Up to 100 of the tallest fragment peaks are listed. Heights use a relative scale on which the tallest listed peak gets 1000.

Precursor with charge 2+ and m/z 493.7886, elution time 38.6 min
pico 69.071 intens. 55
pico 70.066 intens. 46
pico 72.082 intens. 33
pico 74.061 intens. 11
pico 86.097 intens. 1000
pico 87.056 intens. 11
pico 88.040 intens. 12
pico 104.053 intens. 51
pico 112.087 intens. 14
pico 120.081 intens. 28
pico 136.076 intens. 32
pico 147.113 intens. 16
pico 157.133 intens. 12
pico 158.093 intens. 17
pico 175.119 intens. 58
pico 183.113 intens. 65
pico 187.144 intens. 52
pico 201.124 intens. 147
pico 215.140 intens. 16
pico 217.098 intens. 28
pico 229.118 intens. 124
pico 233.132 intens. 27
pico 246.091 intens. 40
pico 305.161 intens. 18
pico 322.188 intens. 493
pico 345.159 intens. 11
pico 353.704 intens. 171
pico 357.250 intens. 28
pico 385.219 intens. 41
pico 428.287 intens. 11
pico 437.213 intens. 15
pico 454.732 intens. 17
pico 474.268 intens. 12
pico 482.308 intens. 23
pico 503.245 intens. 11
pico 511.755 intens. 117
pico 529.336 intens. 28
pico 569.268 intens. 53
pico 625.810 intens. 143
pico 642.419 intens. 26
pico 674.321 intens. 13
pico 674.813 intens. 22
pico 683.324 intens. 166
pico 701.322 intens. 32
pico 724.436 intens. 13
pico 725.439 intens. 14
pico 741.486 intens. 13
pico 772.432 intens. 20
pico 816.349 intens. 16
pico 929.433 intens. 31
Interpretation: MNVLTAPIK (prob. 99%)
Modified residues: none
Chemical formula: C44H79N11O12S
Share of listed intensity explained: 38%
Bonds covered: 6 of 8
Protein match: Sll1222 protein (sll1222, P74023)
Observed mass: 985.563 Da
Explained peaks: imm P 70.066 | imm V 72.082 | imm T 74.061 | imm L/I 86.097 | imm N 87.056 | imm M 104.053 | y1 147.113 | b2 246.091 | b3 345.159 | y3 357.250 | y4 428.287 | y5 529.336 | y6 642.419 | y7 741.486

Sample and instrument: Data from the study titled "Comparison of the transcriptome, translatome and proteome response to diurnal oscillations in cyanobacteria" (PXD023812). The specimen is from Synechocystis sp. PCC 6803 substr. GT-I. Proteins were cut into peptides with trypsin. The instrument was Q Exactive HF, and the fragmentation method was HCD.